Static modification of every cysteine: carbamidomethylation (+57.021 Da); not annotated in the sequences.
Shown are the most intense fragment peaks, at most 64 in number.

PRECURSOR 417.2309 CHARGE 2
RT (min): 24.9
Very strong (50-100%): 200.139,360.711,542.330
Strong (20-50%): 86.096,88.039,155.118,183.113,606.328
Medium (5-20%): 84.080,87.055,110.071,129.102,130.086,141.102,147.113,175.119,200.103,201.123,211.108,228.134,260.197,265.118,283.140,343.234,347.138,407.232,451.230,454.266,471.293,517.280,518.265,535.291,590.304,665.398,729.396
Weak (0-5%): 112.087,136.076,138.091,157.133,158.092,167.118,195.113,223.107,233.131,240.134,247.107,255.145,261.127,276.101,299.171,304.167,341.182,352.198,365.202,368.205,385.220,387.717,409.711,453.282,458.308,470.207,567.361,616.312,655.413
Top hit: NLAQM(+15.99)LK - 99%
Chemical formula: C35H64N10O11S
Calculated monoisotopic mass: 832.4477 Da
Mass error: -0.5 ppm
Matched intensity: 53%
Bonds covered: 5 of 6
Observed mass: 832.447 Da
Residues the ladder does not order: N1-L2
Labelled peaks: 84.08 = imm(K-17), 86.10 = imm(L/I), 87.06 = a1, 129.10 = y1-18, 130.09 = y1-17, 147.11 = y1, 200.14 = a2, 211.11 = b2-17, 228.13 = b2, 260.20 = y2, 299.17 = b3, 343.23 = y3-64, 347.14 = internal AQM(+15.99), 407.23 = y3, 471.29 = y4-64, 517.28 = y4-18, 518.27 = y4-17, 535.29 = y4, 542.33 = y5-64, 606.33 = y5, 655.41 = y6-64

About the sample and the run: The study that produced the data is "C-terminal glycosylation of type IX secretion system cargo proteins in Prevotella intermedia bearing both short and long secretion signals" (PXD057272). Species sampled: Prevotella intermedia ATCC 25611 = DSM 20706. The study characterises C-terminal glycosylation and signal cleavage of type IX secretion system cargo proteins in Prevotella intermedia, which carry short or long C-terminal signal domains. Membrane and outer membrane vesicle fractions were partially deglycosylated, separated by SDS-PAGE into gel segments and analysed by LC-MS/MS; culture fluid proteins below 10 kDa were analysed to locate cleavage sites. Experimental condition: strain: ATCC 25611; medium: brain-heart infusion and tryptic soy broth with hemin, vitamin K and cysteine; time: 24 h growth. Enzyme used for proteolysis: trypsin. Instrument used: Orbitrap Fusion Lumos.